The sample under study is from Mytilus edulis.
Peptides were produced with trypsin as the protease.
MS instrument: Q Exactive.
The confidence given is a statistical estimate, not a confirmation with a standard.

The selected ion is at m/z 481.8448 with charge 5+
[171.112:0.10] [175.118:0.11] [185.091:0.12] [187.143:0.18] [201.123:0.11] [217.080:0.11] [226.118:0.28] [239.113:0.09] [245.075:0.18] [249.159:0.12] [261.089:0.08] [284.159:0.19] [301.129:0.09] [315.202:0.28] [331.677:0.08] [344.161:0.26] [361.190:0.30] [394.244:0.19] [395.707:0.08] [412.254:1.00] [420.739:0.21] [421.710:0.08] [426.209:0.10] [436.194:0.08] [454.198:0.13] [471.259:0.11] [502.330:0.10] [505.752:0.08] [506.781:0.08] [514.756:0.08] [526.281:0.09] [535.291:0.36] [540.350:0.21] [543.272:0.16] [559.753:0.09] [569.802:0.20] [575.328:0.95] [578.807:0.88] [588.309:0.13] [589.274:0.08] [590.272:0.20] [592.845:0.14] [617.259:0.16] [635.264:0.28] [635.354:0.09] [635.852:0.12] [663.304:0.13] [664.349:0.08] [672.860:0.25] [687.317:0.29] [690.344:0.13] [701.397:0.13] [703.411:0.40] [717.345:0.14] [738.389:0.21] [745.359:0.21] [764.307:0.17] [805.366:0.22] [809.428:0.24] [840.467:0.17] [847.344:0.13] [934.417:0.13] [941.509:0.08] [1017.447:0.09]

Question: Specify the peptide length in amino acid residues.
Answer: Length: 22 residues.

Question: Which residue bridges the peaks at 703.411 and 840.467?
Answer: Observed difference: 137.056. Matching residue: histidine (H). Residue mass: 137.059.

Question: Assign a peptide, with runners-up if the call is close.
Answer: AVKDEFDETTLSGATHYKPPAK, probability 99%

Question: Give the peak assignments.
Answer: {"412.254": "y4", "578.807": "y11 2+", "703.411": "y6", "535.291": "y10 2+", "315.202": "y3", "805.366": "b7", "540.350": "y5", "420.739": "y7 2+", "569.802": "y11-H2O 2+", "394.244": "y4-H2O", "245.075": "int DE", "840.467": "y7", "543.272": "b5", "934.417": "b8", "690.344": "b6", "635.852": "y12 2+ isotope", "471.259": "y8 2+", "201.123": "y2-NH3", "217.080": "int DE-CO", "171.112": "b2", "301.129": "int HY", "559.753": "b10-H2O 2+", "635.354": "y12 2+", "1017.447": "b9-H2O", "239.113": "int TH", "526.281": "y10-H2O 2+", "941.509": "y8", "506.781": "y9 2+"}